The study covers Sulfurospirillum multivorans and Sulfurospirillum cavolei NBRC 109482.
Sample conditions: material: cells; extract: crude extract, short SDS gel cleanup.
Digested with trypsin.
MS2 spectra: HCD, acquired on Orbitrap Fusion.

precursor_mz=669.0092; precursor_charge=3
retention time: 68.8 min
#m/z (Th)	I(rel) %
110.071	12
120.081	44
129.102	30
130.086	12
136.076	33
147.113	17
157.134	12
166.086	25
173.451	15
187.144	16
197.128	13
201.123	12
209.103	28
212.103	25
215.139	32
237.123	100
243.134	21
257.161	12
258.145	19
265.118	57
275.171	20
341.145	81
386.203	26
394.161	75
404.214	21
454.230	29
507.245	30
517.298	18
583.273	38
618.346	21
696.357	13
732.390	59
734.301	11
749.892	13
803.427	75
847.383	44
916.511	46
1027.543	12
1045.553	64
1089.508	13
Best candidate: TYEIPNEIELANTLEQK
Posterior probability: 0.99
Chemical formula: C88H141N21O32
Calculated monoisotopic mass: 2004.0052 Da
Precursor mass error: +0.3 ppm
Protein's organism: Sulfurospirillum multivorans
Fragment matches:
mz,ion
129.102,y1-H2O
130.086,y1-NH3
136.076,imm(Y)
147.113,y1
187.144,int. TL-CO
197.128,int. TL-H2O
212.103,int. PN
215.139,int. TL
237.123,a2
243.134,int. EI
257.161,y2-H2O
258.145,y2-NH3
265.118,b2
275.171,y2
341.145,int. PNE
386.203,y3-H2O
394.161,b3
404.214,y3
454.230,int. EIPN
507.245,b4
517.298,y4
583.273,int. PNEIE
618.346,y5
696.357,int. PNEIEL
732.390,y6
749.892,y13²⁺
803.427,y7
847.383,b7
916.511,y8
1027.543,y9-H2O
1045.553,y9
1089.508,b9